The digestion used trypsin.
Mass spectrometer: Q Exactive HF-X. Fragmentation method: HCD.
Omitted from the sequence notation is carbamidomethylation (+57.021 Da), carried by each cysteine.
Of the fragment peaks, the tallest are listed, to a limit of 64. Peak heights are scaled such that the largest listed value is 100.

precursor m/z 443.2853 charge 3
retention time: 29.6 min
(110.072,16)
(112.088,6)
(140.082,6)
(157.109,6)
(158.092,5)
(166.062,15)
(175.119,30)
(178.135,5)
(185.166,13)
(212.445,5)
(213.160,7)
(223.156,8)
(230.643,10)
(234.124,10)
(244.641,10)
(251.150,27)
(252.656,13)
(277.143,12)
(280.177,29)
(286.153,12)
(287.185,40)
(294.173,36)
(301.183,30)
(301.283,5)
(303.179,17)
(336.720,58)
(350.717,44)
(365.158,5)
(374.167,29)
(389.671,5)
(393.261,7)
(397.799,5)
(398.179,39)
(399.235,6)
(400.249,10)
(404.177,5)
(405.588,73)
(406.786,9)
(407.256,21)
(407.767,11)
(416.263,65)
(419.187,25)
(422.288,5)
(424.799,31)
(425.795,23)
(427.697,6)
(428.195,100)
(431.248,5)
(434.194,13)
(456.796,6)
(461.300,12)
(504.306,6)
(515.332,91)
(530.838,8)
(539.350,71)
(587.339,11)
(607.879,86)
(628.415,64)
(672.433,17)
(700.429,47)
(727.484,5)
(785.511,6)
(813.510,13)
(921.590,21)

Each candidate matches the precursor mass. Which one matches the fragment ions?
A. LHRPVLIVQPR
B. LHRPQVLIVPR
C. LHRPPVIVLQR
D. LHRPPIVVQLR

Answer: C
Match counts for b and y ions: 9 for A, 9 for B, 19 for C and 15 for D.

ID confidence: 99%
Peak labels: y1 at 175.12, y2 at 303.18, y3 at 416.26, y4 at 515.33, y5 at 628.42, y6 at 727.48, y8 at 921.59, y8^2 at 461.30, y9^2 at 539.35, y10^2 at 607.88, y10^3 at 405.59, b2 at 251.15, b3 at 407.26, b4 at 504.31, b4^2 at 252.66, b5^2 at 301.18, b6 at 700.43, b6^2 at 350.72, b7 at 813.51, b8^2 at 456.80, y1-H2O at 157.11, y1-NH3 at 158.09, y2-NH3 at 286.15, y3-NH3 at 399.24, y9-NH3^2 at 530.84, a2 at 223.16, a6 at 672.43, a7 at 785.51, VI-CO internal at 185.17, VI internal at 213.16, imm H at 110.07, imm R-NH3 at 112.09